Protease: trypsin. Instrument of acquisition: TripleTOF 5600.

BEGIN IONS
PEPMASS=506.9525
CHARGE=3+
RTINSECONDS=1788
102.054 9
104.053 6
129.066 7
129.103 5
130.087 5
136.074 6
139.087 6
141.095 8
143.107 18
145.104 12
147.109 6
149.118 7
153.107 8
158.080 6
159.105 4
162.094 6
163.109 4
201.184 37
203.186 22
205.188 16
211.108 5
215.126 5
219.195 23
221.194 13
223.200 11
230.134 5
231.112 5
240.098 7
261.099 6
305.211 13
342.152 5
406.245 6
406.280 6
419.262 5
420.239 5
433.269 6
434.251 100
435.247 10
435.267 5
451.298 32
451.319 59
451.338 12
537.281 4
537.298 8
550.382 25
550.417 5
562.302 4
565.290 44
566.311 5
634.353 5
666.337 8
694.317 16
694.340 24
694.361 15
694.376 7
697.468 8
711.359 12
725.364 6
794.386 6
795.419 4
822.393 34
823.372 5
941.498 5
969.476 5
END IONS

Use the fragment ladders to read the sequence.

The precursor appears at m/z 506.9525 with charge 3+; its neutral mass is 1517.836 Da.

With water plus a proton (19.018) as the starting point, the y ladder from the C-terminus reads:
y1 451.319: +432.301 = K(+304.21)
y2 550.382: +99.063 = V
y3 697.468: +147.086 = F
From the last y ion to the whole peptide (MH+): 821.37 = a gap of unknown composition

b series read N-terminus first; origin at a proton (1.007):
b1 434.251: +433.244 = E with the terminal +304.21
b2 565.290: +131.039 = M
b3 694.340: +129.050 = E
b4 822.393: +128.053 = Q
b5 969.476: +147.083 = F
From the last b ion to the whole peptide (MH+ - H2O): 531.36 = a gap that fits K(+304.21) + V (order open)

With a calculated mass of 1517.837 Da, [iTRAQ8plex]-EMEQFVK[iTRAQ8plex] is the matched peptide.

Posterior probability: 99%
Labelled peaks: {"b1": 434.251, "y1": 451.319, "b2": 565.290, "b4": 822.393, "y2": 550.382, "b3": 694.340, "whole tag": 305.211, "imm E": 102.054, "a3": 666.337, "y3": 697.468, "a2": 537.298, "imm M": 104.053, "b5": 969.476}